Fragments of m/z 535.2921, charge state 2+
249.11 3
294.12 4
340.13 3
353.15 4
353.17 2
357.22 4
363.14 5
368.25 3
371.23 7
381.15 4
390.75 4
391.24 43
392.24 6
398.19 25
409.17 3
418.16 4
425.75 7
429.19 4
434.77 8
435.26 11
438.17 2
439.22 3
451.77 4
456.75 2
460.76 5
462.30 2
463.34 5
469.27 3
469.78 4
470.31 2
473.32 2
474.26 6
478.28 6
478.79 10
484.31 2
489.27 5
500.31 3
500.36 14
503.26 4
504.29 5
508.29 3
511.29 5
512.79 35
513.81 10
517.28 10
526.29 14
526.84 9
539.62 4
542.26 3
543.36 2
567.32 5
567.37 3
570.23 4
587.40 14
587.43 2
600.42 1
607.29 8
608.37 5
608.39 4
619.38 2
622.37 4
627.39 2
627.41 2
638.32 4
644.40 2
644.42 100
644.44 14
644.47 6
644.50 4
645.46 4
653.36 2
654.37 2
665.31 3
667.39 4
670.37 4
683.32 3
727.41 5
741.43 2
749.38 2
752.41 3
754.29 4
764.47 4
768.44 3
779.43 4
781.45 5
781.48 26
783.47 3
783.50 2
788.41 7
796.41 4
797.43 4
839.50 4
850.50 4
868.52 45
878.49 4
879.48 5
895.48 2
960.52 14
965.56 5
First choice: [Carbamidomethyl]-GSSHGSLLVR, 65% / none of these, 35%
Neutral mass: 1068.570 Da
Identified fragments:
644.42	y6
868.52	y8
391.24	y7 2+
781.48	y7
587.40	y5
526.29	prec-H2O 2+
500.36	y4
434.77	y8 2+
425.75	y8-H2O 2+
371.23	GSLL internal
478.28	y9 2+
796.41	b8
570.23	b6
850.50	y8-H2O
764.47	y7-NH3
665.31	b7-H2O
683.32	b7
469.27	y9-H2O 2+
627.39	y6-NH3
895.48	b9

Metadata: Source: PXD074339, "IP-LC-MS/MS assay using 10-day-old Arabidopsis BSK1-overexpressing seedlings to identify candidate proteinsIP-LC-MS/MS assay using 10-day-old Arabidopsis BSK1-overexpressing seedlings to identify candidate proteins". Organism: Arabidopsis thaliana. Conditions of this sample: material: seedlings; time: 10 days; extract: anti-GFP immunoprecipitation. Protein digestion was performed with trypsin. Precursors were fragmented using CID; instrument: timsTOF Pro.